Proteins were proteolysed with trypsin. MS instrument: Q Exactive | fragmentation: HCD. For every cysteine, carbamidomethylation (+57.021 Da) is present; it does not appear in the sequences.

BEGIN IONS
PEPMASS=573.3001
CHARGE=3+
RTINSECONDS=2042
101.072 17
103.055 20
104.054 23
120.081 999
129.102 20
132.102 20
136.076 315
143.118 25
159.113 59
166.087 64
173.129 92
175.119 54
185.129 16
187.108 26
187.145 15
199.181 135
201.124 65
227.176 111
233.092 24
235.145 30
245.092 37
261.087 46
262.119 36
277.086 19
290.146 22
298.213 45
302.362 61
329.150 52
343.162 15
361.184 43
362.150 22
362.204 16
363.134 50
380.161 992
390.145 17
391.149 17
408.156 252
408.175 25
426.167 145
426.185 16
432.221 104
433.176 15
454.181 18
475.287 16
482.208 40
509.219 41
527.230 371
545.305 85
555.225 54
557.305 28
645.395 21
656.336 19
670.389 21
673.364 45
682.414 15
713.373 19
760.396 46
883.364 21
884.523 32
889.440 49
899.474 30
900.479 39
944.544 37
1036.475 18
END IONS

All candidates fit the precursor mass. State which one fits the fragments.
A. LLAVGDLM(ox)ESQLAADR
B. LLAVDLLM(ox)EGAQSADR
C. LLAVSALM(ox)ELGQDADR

Option A, LLAVGDLM(ox)ESQLAADR. The matched b and y ions number 12 for A, 5 for B and 5 for C.

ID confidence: very strong
Identified fragments:
mz,ion
101.07,Q immonium
104.05,M immonium
175.12,y1
199.18,a2
227.18,b2
290.15,y2
298.21,b3
361.18,y3
432.22,y4
545.31,y5
656.34,y6-NH3
673.36,y6
682.41,b7
760.40,y7
889.44,y8
1036.48,y9